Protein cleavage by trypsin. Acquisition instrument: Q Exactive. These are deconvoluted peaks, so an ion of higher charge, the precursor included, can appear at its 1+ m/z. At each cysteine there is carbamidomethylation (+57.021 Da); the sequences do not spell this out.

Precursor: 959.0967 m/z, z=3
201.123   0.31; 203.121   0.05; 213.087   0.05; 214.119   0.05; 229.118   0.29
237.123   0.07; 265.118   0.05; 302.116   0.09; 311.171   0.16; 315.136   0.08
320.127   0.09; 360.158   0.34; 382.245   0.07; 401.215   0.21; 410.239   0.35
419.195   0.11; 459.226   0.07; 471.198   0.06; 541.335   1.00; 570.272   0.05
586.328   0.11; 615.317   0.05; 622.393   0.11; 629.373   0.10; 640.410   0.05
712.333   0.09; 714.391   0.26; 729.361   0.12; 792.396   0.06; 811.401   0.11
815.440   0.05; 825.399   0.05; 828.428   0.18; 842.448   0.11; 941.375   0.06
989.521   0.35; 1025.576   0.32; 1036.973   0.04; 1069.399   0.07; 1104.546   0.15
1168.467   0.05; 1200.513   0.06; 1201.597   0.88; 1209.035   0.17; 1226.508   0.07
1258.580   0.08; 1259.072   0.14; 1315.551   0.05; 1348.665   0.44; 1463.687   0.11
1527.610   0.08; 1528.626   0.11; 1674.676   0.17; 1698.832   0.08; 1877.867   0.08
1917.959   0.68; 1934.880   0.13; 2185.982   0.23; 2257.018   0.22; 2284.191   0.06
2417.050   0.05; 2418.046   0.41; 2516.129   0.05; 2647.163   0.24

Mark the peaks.
ion	m/z
a(2)	201.123
int PD	213.087
b(2)	229.118
b(3)	360.158
y(3)	401.215
b(4)	459.226
b(9)++	471.198
y(5)	586.328
y(7)	714.391
y(14)++	825.399
y(8)	842.448
y(9)	989.521
y(10)	1104.546
y(22)-NH3++	1200.513
y(11)	1201.597
y(22)++	1209.035
b(12)	1226.508
y(23)++	1258.580
y(23)++ M+1	1259.072
y(24)-NH3++	1315.551
y(12)	1348.665
y(13)	1463.687
b(14)	1527.610
b(14) M+1	1528.626
b(15)	1674.676
y(16)	1877.867
y(17)	1934.880
y(20)	2185.982
y(21)	2257.018
y(22)	2417.050
y(23)	2516.129
y(24)	2647.163

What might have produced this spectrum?
DIMVCAGGHGPMWDFPDFQGAGKPER (near certain, 99%)

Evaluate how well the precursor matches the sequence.
m/z (calc) = 959.0965; error = +0.2 ppm.